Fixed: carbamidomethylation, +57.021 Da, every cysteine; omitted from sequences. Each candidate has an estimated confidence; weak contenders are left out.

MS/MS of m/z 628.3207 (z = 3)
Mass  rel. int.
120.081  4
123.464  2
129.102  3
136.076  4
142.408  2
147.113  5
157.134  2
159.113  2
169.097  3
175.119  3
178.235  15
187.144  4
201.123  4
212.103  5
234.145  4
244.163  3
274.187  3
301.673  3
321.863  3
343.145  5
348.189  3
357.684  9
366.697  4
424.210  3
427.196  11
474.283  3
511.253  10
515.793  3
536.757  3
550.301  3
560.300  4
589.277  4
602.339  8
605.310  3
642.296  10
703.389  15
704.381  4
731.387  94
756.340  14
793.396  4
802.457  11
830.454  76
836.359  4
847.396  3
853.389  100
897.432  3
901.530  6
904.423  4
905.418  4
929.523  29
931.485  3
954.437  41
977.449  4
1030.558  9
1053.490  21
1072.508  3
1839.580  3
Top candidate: LRGFQEVVTPNMYNSK
Posterior probability: 60%
Runners-up: IRGFQEVVTPNMYNSK - 35%
Mass alone cannot separate the I and L versions.
Measured neutral mass: 1881.940 Da
Identified fragments for the first candidate:
853.389 → y7
731.387 → b6
830.454 → b7
954.437 → y8
929.523 → b8
1053.490 → y9
703.389 → a6
756.340 → y6
802.457 → a7
427.196 → y7^2
642.296 → y5
511.253 → y4
1030.558 → b9
357.684 → b6-17^2
602.339 → b5
901.530 → a8
343.145 → internal PNM
147.113 → y1
212.103 → internal PN
836.359 → y7-17
136.076 → imm. Y
234.145 → y2
120.081 → imm. F
201.123 → internal VT
515.793 → b9^2
129.102 → y1-18
474.283 → b4
348.189 → y3
301.673 → b5^2

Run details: Organisms in this study: Spodoptera frugiperda and Trichoplusia ni. Proteogenomic resource study building genome assemblies and gene predictions for the insect cell lines Sf21 (Spodoptera frugiperda) and High Five (Trichoplusia ni). Deep proteomes of each cell line were acquired to validate predicted genes; there is no experimental treatment. Sample details: strain: High Five; material: cells; extract: tryptic peptides, high pH reversed-phase prefractionated; method: MaxQuant Andromeda peak list, HCD FTMS. The protease here was trypsin. Note that fragments of known charge are reported as if singly charged.